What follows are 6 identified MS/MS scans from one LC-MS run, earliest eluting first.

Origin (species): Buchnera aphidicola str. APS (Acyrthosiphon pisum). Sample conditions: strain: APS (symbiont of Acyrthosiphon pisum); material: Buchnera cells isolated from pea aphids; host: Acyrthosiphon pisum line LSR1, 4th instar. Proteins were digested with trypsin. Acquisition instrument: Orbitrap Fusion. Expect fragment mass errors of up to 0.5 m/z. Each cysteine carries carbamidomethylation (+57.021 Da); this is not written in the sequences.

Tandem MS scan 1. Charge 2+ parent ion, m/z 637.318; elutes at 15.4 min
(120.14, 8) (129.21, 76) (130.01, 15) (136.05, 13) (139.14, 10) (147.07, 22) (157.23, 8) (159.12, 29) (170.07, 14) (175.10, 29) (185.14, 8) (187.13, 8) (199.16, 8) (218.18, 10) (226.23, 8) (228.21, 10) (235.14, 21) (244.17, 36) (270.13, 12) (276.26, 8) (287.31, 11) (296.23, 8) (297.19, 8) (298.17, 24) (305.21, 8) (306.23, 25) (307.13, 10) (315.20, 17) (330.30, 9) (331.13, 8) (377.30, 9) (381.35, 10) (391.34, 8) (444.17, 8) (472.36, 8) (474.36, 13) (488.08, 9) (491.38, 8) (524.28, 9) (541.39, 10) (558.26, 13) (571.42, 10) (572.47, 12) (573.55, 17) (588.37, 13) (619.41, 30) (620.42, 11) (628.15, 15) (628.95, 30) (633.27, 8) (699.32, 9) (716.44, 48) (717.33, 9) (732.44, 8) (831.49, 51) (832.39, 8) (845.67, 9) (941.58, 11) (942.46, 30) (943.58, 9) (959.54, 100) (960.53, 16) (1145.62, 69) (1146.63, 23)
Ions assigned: {"175.10": "y1 +R", "474.36": "y4 +GLE", "588.37": "y5 +N", "716.44": "y6 +Q", "831.49": "y7 +D", "959.54": "y8 +Q", "1145.62": "y9 +W", "573.55": "y9^2", "315.20": "b2 +KW", "558.26": "b4 +QD", "157.23": "y1-H2O", "298.17": "b2-NH3", "541.39": "b4-NH3", "287.31": "a2", "159.12": "W immonium", "717.33": "y6 M+1", "832.39": "y7 M+1", "960.53": "y8 M+1", "1146.63": "y9 M+1"}
Peptide: KWQDQNGLER
ID confidence: 99%
Other contenders: none
Modified residues: none | Order taken from the database: G7-E9

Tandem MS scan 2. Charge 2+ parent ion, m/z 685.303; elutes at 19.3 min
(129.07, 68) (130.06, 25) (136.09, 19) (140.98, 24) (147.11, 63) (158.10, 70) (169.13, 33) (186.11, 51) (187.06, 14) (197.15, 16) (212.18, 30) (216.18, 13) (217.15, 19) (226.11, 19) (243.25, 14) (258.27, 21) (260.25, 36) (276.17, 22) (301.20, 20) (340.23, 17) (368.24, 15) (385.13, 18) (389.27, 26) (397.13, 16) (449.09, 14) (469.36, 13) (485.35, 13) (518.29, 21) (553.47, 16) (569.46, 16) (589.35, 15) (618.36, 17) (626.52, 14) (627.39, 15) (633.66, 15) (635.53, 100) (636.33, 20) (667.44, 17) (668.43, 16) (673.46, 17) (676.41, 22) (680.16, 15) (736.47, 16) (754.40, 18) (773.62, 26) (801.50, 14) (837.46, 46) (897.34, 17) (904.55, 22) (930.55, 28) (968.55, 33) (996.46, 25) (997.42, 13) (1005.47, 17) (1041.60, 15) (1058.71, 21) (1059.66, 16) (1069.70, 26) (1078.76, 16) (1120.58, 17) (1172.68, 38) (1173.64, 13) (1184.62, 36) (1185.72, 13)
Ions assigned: {"147.11": "y1 +K", "276.17": "y2 +E", "389.27": "y3 +I", "518.29": "y4 +E", "589.35": "y5 +A", "736.47": "y6 +M[Oxidation]", "837.46": "y7 +T", "968.55": "y8 +M", "1184.62": "y10 +DT", "186.11": "b2 +NA", "301.20": "b3 +D", "129.07": "y1-H2O", "169.13": "b2-NH3", "385.13": "b4-NH3", "158.10": "a2", "676.41": "precursor-H2O^2", "1185.72": "y10 M+1"}
Peptide: NADTMTM[Oxidation]AEIEK
ID confidence: 99%
Other contenders: none
Modified residues: oxidation on M7 | Order taken from the database: N1-A2

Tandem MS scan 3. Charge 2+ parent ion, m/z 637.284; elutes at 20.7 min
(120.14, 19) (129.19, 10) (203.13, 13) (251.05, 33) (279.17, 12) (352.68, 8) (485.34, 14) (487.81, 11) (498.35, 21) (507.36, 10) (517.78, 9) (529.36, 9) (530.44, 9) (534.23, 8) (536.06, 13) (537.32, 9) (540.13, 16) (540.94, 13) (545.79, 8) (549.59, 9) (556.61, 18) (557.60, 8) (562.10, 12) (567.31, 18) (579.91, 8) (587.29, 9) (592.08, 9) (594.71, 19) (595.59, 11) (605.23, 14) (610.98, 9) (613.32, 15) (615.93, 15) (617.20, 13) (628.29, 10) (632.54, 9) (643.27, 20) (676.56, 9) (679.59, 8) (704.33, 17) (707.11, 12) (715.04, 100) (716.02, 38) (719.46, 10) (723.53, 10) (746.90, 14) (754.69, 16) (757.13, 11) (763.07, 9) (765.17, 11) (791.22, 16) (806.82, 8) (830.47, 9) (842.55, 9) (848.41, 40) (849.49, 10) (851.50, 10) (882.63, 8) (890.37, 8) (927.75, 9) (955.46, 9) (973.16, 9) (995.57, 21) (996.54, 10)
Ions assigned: {"567.31": "y4", "704.33": "y5 +H", "352.68": "y5^2", "848.41": "y7 +GS", "995.57": "y8 +F", "498.35": "y8^2", "579.91": "y9^2 +Y", "279.17": "b2 +DY", "251.05": "a2", "628.29": "precursor-H2O^2", "120.14": "F immonium", "849.49": "y7 M+1", "996.54": "y8 M+1"}
Peptide: DYFGSHTYQR
ID confidence: 99%
Other contenders: none
Modified residues: none | Order taken from the database: G4-S5, T7-R10

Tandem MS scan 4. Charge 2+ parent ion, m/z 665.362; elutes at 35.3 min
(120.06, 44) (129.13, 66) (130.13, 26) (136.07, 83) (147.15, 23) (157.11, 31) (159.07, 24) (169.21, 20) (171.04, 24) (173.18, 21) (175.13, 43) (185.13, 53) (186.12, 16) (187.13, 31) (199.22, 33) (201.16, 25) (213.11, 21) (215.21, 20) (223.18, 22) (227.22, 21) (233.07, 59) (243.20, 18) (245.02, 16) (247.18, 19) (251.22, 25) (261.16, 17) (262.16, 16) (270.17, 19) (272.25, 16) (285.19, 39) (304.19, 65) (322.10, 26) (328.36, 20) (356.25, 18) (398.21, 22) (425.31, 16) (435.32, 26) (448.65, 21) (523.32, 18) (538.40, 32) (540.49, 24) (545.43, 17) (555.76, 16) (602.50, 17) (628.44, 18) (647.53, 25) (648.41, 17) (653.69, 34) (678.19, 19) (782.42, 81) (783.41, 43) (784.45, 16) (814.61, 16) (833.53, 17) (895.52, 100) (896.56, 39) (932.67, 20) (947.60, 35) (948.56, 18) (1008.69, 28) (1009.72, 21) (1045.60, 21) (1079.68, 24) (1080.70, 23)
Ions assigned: {"175.13": "y1 +R", "425.31": "y3 +HL", "538.40": "y4 +L", "782.42": "y6 +ED", "895.52": "y7 +I", "1008.69": "y8 +L", "1079.68": "y9 +A", "540.49": "y9^2", "251.22": "b2 +YS", "322.10": "b3 +A", "435.32": "b4 +L", "157.11": "y1-H2O", "270.17": "y2-H2O", "233.07": "b2-H2O", "304.19": "b3-H2O", "223.18": "a2", "783.41": "y6 M+1", "896.56": "y7 M+1", "1009.72": "y8 M+1"}
Peptide: YSALIEDLHLR
ID confidence: 99%
Other contenders: none
Modified residues: none | Order taken from the database: Y1-S2, E6-D7, H9-L10

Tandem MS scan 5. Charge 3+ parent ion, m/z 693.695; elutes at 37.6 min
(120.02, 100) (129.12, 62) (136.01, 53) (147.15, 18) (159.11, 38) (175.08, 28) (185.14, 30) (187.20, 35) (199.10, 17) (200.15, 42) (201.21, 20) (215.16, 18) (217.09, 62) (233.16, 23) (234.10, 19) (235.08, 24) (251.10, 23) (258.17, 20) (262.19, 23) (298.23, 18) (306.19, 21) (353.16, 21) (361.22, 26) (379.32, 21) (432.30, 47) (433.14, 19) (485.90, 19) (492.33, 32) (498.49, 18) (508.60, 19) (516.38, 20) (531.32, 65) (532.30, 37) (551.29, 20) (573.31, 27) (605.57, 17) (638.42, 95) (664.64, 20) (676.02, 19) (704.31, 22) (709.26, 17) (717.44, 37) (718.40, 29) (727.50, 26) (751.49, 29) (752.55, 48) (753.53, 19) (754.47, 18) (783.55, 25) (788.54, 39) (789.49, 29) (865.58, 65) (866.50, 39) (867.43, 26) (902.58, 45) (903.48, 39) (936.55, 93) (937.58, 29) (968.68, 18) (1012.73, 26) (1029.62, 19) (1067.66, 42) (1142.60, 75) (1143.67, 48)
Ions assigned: {"147.15": "y1 +K", "551.29": "y5", "638.42": "y6 +S", "751.49": "y7 +I", "865.58": "y8 +N", "1012.73": "y9 +F", "664.64": "y12^2 +IAM", "258.17": "b3 +GVT", "752.55": "b7", "936.55": "b9 +IA", "1067.66": "b10 +M", "379.32": "y3-H2O", "129.12": "a2 or y1-H2O", "120.02": "F immonium", "753.53": "b7 M+1", "866.50": "y8 M+1", "937.58": "b9 M+1"}
Peptide: GVTHLDEIAMFNISGPHIK
ID confidence: 99%
Other contenders: none
Modified residues: none | Order taken from the database: G1-T3, H4-E7, I8-A9, G15-I18

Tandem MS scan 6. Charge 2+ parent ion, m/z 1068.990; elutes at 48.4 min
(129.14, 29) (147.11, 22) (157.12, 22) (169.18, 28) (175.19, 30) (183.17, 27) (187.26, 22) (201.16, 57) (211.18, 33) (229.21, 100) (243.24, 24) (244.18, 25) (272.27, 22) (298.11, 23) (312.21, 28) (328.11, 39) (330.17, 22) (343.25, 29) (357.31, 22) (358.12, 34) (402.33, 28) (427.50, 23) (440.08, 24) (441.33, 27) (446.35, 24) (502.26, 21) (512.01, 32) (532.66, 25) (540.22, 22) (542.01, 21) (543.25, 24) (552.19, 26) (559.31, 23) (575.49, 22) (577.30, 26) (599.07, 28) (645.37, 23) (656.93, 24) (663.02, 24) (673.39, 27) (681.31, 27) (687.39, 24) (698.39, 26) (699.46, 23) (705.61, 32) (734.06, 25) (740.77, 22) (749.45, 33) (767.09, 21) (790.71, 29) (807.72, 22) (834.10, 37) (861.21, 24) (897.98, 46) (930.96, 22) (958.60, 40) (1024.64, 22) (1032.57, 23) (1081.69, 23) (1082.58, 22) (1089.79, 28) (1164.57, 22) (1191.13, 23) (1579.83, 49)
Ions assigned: {"175.19": "y1 +R", "402.33": "y3 +LN", "687.39": "y6 +IGD", "958.60": "y9 +GDV", "1579.83": "y14", "790.71": "y14^2", "229.21": "b2 +VE", "328.11": "b3 +V", "157.12": "y1-H2O", "272.27": "y2-NH3", "211.18": "b2-H2O", "201.16": "a2"}
Peptide: VEVETPDDYMGDVIGDLNR
ID confidence: 90%
Other contenders: none
Modified residues: none | Order taken from the database: V1-E2, E4-T5, P6-M10, G11-V13, I14-D16, L17-N18